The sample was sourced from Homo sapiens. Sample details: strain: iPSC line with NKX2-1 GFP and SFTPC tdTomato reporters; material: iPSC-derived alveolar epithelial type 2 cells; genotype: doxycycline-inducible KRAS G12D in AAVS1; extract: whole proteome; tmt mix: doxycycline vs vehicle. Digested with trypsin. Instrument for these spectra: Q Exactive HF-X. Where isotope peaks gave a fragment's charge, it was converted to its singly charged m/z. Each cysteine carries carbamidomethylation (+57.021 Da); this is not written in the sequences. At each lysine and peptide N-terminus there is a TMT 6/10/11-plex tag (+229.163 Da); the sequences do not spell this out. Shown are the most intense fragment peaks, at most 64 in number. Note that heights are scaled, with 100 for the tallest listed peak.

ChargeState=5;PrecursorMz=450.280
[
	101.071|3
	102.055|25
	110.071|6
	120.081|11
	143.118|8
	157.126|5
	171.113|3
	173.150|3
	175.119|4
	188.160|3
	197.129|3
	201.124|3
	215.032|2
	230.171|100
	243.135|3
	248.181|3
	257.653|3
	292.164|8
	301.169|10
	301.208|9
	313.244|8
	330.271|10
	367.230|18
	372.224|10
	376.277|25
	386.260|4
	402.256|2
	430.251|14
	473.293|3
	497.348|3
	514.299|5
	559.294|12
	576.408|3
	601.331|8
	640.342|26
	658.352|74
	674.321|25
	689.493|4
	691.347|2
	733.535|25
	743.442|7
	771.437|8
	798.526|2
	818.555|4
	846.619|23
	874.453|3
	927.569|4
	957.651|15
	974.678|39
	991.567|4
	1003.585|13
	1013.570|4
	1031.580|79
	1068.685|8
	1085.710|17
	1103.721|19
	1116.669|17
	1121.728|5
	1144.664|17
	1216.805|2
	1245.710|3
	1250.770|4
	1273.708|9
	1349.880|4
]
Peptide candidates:
  AEEDKLEQIKK, confident
Monoisotopic mass: 2246.3657 Da
Bonds covered: 10 of 10
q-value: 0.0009
Taxon: Homo sapiens
Order not fixed by the main ion series: none
What each peak is: y1 at 376.28, y2 at 733.54, y3 at 846.62, y4 at 974.68, y5 at 1103.72, y6 at 1216.81, b1 at 301.21, b2 at 430.25, b3 at 559.29, b4 at 674.32, b5 at 1031.58, b6 at 1144.66, b7 at 1273.71, y4-17 at 957.65, y5-18 at 1085.71, b5-18 at 1013.57, a2 at 402.26, a5 at 1003.59, a6 at 1116.67, a7 at 1245.71, int(LE) at 243.14, int(DK) at 473.29, Imm-Q at 101.07, Imm-E at 102.06, cleaved tag at 230.17